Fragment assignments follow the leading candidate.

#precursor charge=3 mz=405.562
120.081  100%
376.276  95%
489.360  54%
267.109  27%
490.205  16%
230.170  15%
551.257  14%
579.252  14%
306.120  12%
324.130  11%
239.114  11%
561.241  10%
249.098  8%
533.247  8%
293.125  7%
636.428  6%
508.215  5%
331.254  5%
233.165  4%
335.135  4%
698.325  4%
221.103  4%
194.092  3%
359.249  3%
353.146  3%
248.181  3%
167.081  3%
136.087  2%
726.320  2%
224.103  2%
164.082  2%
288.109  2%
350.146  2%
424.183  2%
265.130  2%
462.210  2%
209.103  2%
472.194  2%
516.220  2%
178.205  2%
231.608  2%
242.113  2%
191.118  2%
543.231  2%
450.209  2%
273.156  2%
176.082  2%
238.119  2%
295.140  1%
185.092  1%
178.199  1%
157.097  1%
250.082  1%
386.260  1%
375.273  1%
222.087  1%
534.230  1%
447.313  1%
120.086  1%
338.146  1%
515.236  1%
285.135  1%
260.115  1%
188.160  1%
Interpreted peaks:
* 120.081 = immonium F
* 157.097 = int. PS-28
* 167.081 = int. PS-18
* 185.092 = int. PS
* 224.103 = int. GPS-18
* 230.170 = tag ion
* 239.114 = a2
* 242.113 = int. GPS
* 249.098 = b2-18
* 267.109 = b2
* 306.120 = b3-18
* 324.130 = b3
* 359.249 = y1-17
* 376.276 = y1
* 489.360 = y2
* 490.205 = b5-18
* 508.215 = b5
* 551.257 = a6
* 561.241 = b6-18
* 579.252 = b6
* 636.428 = y3
* 698.325 = a7
* 726.320 = b7
Sequence: HEGPSAFLK(tmt), almost certain, 99%
Theoretical neutral mass: 1213.6658 Da
Share of listed intensity explained: 82%
Taxon: Mus musculus
Neutral mass: 1213.664 Da
Stretches of unproven order: H1-E2, P4-S5

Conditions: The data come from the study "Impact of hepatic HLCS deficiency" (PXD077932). The origin of the sample is Mus musculus. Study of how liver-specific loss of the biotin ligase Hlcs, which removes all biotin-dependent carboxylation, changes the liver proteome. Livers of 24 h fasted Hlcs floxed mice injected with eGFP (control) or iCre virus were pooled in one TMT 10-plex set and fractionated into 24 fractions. The sample: run type: fraction series; material: liver; genotype: Hlcs floxed; time: 24 h fasted; tmt mix: eGFP-injected control and iCre-injected Hlcs liver knockout; fraction: 15. The enzyme used for digestion was trypsin. Recorded with HCD fragmentation (instrument: Orbitrap Fusion Lumos).